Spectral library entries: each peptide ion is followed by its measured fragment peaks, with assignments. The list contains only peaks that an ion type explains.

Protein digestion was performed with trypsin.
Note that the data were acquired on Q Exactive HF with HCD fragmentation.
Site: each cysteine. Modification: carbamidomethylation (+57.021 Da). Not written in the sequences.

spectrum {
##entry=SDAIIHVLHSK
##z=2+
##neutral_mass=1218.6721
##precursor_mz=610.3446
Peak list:
mz:129.10 relInt:93 annotation:y1-18
mz:147.11 relInt:82 annotation:y1
mz:157.13 relInt:45 annotation:AI-28 internal
mz:185.13 relInt:55 annotation:AI internal
mz:203.07 relInt:310 annotation:b2
mz:216.14 relInt:54 annotation:y2-18
mz:225.10 relInt:40 annotation:HS internal
mz:234.15 relInt:270 annotation:y2
mz:237.14 relInt:45 annotation:HV internal
mz:246.11 relInt:39 annotation:a3
mz:251.15 relInt:103 annotation:IH internal
mz:274.10 relInt:1000 annotation:b3
mz:350.22 relInt:141 annotation:IHV internal
mz:353.20 relInt:65 annotation:y3-18
mz:359.19 relInt:207 annotation:a4
mz:360.71 relInt:178 annotation:y6^2
mz:371.20 relInt:227 annotation:y3
mz:387.19 relInt:342 annotation:b4
mz:417.26 relInt:208 annotation:y7^2
mz:463.31 relInt:75 annotation:IIHV internal
mz:473.80 relInt:139 annotation:y8^2
mz:484.29 relInt:239 annotation:y4
mz:493.77 relInt:65 annotation:b9^2
mz:500.27 relInt:61 annotation:b5
mz:509.32 relInt:201 annotation:y9^2
mz:565.35 relInt:66 annotation:y5-18
mz:583.35 relInt:292 annotation:y5
mz:601.34 relInt:173 annotation:parent-18^2
mz:637.33 relInt:175 annotation:b6
mz:702.40 relInt:67 annotation:y6-18
mz:720.42 relInt:684 annotation:y6
mz:736.40 relInt:164 annotation:b7
mz:815.49 relInt:85 annotation:y7-18
mz:833.50 relInt:664 annotation:y7
mz:849.49 relInt:193 annotation:b8
mz:946.59 relInt:109 annotation:y8
mz:986.55 relInt:89 annotation:b9
}
Match probability: 99%